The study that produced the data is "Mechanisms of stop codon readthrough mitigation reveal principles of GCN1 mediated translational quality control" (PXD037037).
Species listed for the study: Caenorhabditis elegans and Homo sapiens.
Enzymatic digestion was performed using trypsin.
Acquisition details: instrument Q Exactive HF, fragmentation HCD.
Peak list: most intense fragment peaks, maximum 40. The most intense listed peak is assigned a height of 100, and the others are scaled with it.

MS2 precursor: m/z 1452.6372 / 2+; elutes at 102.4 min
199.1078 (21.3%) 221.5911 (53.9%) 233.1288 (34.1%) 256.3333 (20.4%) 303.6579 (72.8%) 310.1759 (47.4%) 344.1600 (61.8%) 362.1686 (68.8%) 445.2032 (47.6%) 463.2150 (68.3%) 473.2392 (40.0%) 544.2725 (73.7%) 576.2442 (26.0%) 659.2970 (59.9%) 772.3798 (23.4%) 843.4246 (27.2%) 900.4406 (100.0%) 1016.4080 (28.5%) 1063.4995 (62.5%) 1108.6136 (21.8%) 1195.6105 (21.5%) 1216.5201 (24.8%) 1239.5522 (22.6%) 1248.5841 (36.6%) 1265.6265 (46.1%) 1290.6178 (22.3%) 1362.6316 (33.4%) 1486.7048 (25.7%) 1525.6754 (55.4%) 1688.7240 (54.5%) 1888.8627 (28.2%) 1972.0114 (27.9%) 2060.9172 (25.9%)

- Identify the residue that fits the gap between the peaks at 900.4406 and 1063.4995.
  The spacing comes out at 163.0589. That corresponds to tyrosine (Y), residue mass 163.0633.

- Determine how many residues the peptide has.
  A total of 25 residues.

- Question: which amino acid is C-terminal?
  It is lysine (K).

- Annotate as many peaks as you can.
  199.1078 b2 | 310.1759 y2 | 344.1600 b3-H2O | 362.1686 b3 | 445.2032 b4-H2O | 463.2150 b4 | 473.2392 y3 | 544.2725 y4 | 576.2442 b5-H2O | 659.2970 y5 | 772.3798 y6 | 843.4246 y7 | 900.4406 y8 | 1016.4080 b9 | 1063.4995 y9 | 1216.5201 b11 | 1248.5841 y11 | 1362.6316 y12 | 1525.6754 y13 | 1688.7240 y14 | 1888.8627 y16 | 2060.9172 y18

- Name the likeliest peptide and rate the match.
  TPYTMSYGDSLYYNNAYGALDAYYK [very high, 99%]